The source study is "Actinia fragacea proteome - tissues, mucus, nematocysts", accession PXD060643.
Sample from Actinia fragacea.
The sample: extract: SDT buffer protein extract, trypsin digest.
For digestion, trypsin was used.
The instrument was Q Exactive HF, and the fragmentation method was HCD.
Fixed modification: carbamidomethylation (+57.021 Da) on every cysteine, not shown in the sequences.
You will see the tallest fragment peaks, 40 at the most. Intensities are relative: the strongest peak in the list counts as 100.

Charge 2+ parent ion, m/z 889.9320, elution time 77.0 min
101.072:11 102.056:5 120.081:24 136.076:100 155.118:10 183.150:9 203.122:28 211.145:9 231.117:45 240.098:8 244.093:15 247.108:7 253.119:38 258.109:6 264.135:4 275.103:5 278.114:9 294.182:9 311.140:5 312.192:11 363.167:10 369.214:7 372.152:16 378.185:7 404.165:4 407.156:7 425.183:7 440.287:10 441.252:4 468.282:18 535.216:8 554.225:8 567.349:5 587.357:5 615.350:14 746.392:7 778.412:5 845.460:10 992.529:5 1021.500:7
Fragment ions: 101.07 imm. Q | 102.06 imm. E | 120.08 imm. F | 136.08 imm. Y | 183.15 int. PL-CO | 203.12 a2 | 211.15 int. PL | 231.12 b2 | 240.10 int. EQ-H2O | 244.09 int. NE | 253.12 y2 | 258.11 int. EQ | 278.11 int. YN | 294.18 int. PLT-H2O | 311.14 int. FY | 312.19 int. PLT | 363.17 y3-H2O | 369.21 int. PLTG | 372.15 int. NEQ | 378.19 b3 | 407.16 int. YNE | 425.18 int. FYN | 468.28 int. PLTGV | 535.22 int. YNEQ | 554.23 int. FYNE | 615.35 int. PLTGVF | 746.39 b7 | 845.46 b8 | 992.53 b9
Putative peptide: VMFPLTGVFYNEQYA
Assignment confidence: more likely than not
Precursor neutral mass: 1777.849 Da